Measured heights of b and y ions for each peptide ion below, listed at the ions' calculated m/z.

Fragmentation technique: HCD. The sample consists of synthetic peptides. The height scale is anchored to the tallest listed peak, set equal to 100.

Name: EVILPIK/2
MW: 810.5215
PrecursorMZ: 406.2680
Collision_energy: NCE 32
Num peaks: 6
147.113 24 y1+
229.118 5 b2+
260.197 12 y2+
357.250 100 y3+
470.334 25 y4+
583.418 11 y5+

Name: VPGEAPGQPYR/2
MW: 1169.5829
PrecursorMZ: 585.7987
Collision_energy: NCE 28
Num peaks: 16
175.119 1 y1+
197.128 5 b2+
254.150 1 b3+
359.188 3 y6++
383.193 6 b4+
394.706 1 y7++
435.235 6 y3+
454.230 8 b5+
536.265 100 y10++
620.315 2 y5+
717.368 38 y6+
736.362 1 b8+
788.405 12 y7+
917.448 3 y8+
974.469 18 y9+
1071.522 4 y10+

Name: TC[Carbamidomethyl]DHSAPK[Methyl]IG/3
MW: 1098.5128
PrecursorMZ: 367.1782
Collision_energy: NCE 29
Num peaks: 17
189.123 5 y2+
214.647 12 y4++
257.589 8 b4++
262.086 3 b2+
301.105 4 b5++
331.234 17 y3+
362.211 39 y7++
377.113 3 b3+
419.725 16 y8++
428.287 100 y4+
499.324 29 y5+
499.740 43 y9++
514.171 7 b4+
586.356 60 y6+
601.203 1 b5+
723.415 10 y7+
838.442 1 y8+

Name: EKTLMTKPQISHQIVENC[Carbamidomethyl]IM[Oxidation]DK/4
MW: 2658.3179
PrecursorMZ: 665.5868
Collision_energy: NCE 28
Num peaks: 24
147.113 30 y1+
258.145 30 b2+
262.140 20 y2+
359.193 20 b3+
409.175 30 y3+
465.260 30 b8++
465.587 30 b12+++
508.273 70 b13+++
522.259 30 y4+
569.268 20 y9++
609.962 10 y15+++
682.290 30 y5+
686.343 20 y17+++
697.877 50 b12++
730.023 20 y18+++
761.906 40 b13++
767.718 20 y19+++
796.333 50 y6+
801.401 100 y20+++
914.440 70 y15++
925.375 80 y7+
1024.444 80 y8+
1094.532 20 y18++
1137.528 20 y9+

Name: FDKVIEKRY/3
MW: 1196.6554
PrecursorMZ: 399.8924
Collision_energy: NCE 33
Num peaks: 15
182.081 4 y1+
263.103 4 b2+
338.182 12 y2+
354.706 6 y5++
391.198 6 b3+
404.240 9 y6++
466.277 58 y3+
468.287 26 y7++
490.266 16 b4+
508.798 2 b8++
525.801 36 y8++
595.320 69 y4+
603.350 2 b5+
708.404 100 y5+
807.472 74 y6+

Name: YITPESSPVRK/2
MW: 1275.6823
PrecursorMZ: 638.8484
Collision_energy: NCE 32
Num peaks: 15
147.113 2 y1+
277.155 58 b2+
303.214 2 y2+
378.202 19 b3+
401.725 3 y7++
450.251 73 y8++
499.335 11 y4+
500.775 55 y9++
557.317 1 y10++
586.367 9 y5+
673.399 28 y6+
802.442 15 y7+
899.495 100 y8+
1000.542 39 y9+
1113.626 2 y10+

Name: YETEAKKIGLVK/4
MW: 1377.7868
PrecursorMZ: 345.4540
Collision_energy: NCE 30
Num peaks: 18
147.113 100 y1+
246.181 57 y2+
265.189 5 y5++
286.204 20 y8+++
293.113 22 b2+
329.237 10 y6++
359.265 16 y3+
362.901 20 y10+++
393.284 24 y7++
394.161 4 b3+
416.287 89 y4+
428.803 56 y8++
493.324 17 y9++
529.371 32 y5+
543.848 22 y10++
657.466 41 y6+
785.561 5 y7+
856.598 5 y8+

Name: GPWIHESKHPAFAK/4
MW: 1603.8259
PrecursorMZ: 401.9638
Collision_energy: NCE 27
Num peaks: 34
147.113 17 y1+
155.081 30 b2+
218.150 11 y2+
267.158 100 y5++
295.836 3 y8+++
296.156 4 b5++
335.687 16 y6++
341.161 14 b3+
358.182 2 b9+++
365.218 20 y3+
384.537 24 y10+++
399.735 2 y7++
422.231 26 y11+++
436.255 21 y4+
443.251 8 y8++
454.245 4 b4+
463.235 1 b12+++
468.240 6 b8++
484.258 74 y12+++
507.772 13 y9++
516.609 14 y13+++
533.308 63 y5+
536.770 3 b9++
576.301 68 y10++
591.304 4 b5+
620.815 3 b11++
632.844 16 y11++
670.367 8 y6+
694.349 2 b12++
720.346 1 b6+
725.883 1 y12++
885.494 5 y8+
935.473 2 b8+
1014.537 4 y9+